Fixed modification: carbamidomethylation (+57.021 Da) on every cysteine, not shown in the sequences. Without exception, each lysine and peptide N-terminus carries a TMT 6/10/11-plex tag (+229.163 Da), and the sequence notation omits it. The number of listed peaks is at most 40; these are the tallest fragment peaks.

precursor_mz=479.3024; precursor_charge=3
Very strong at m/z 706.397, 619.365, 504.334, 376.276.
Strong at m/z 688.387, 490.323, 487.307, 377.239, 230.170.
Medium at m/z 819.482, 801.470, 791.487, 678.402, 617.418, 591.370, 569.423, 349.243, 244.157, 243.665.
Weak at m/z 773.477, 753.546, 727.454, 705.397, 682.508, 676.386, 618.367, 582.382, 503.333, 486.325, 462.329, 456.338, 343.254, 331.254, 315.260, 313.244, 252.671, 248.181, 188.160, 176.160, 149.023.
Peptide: FLESLLQK 99%
Modified residues: only the fixed ones; Molecular formula: C62[13C]8H116N12[15N]2O17; Bonds covered: 7 of 7; Protein's organism: Homo sapiens; Measured neutral mass: 1434.885 Da; Stretches of unproven order: none
Annotation:
m/z 376.276: y(1)
m/z 504.334: y(2)
m/z 252.671: y(2)^2+
m/z 617.418: y(3)
m/z 377.239: b(1)
m/z 490.323: b(2)
m/z 619.365: b(3)
m/z 706.397: b(4)
m/z 819.482: b(5)
m/z 486.325: y(2)-H2O
m/z 487.307: y(2)-NH3
m/z 244.157: y(2)-NH3^2+
m/z 688.387: b(4)-H2O
m/z 801.470: b(5)-H2O
m/z 349.243: a(1)
m/z 462.329: a(2)
m/z 591.370: a(3)
m/z 678.402: a(4)
m/z 791.487: a(5)
m/z 230.170: tag ion

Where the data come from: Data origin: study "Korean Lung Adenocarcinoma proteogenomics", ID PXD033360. Sample species: Homo sapiens. Conditions of this sample: material: lung tissue; clinical group: never-smoker lung adenocarcinoma without EGFR or ALK alteration; extract: tryptic peptides, high-pH reversed-phase fraction, global proteome; fraction: 3. Enzymatic digestion was performed using trypsin. The measurements used Q Exactive as the mass spectrometer and HCD for fragmentation.